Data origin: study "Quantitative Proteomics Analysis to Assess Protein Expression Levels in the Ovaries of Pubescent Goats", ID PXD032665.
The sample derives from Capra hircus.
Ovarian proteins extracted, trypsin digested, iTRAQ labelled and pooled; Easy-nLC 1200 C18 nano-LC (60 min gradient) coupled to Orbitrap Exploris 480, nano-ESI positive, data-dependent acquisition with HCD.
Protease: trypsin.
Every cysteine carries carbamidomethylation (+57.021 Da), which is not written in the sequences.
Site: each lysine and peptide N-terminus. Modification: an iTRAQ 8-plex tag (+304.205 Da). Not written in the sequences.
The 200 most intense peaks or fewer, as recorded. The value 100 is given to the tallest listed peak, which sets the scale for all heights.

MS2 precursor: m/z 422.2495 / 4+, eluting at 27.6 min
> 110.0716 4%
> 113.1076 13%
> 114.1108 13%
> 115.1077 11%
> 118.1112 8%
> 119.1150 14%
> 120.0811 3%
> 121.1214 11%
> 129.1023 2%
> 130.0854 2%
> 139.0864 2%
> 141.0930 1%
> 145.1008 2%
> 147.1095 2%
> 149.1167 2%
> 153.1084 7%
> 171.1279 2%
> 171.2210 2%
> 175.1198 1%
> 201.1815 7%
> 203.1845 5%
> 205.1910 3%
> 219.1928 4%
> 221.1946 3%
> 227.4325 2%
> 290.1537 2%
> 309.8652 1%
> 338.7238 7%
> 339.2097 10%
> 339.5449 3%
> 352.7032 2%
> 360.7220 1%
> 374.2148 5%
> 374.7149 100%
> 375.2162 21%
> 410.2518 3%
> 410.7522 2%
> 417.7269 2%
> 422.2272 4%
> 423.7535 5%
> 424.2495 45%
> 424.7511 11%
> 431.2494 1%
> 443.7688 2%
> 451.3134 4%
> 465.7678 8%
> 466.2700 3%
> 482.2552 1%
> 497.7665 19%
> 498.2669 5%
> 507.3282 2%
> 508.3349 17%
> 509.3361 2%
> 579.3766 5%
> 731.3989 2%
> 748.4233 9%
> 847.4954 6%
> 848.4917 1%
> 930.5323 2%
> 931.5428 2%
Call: RATDVM(ox)IAGK 0.99
Modified residues: oxidation on M6
Formula: C58[13C]14H128N20[15N]2O21S
Share of listed intensity explained: 72%
Bond coverage: 6 of 9
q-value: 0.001
Peak annotations: 113.1076 (reporter); 114.1108 (reporter); 115.1077 (reporter); 118.1112 (reporter); 119.1150 (reporter); 121.1214 (reporter); 374.7149 (b4²⁺); 375.2162 (b4²⁺ 13C); 424.2495 (b5²⁺); 424.7511 (b5²⁺ 13C); 451.3134 (y1); 497.7665 (b6²⁺); 498.2669 (b6²⁺ 13C); 508.3349 (y2); 509.3361 (y2 13C); 579.3766 (y3); 731.3989 (b4-NH3); 748.4233 (b4); 847.4954 (b5); 848.4917 (b5 13C); 930.5323 (b6-CH4SO); 931.5428 (b6-CH4SO 13C)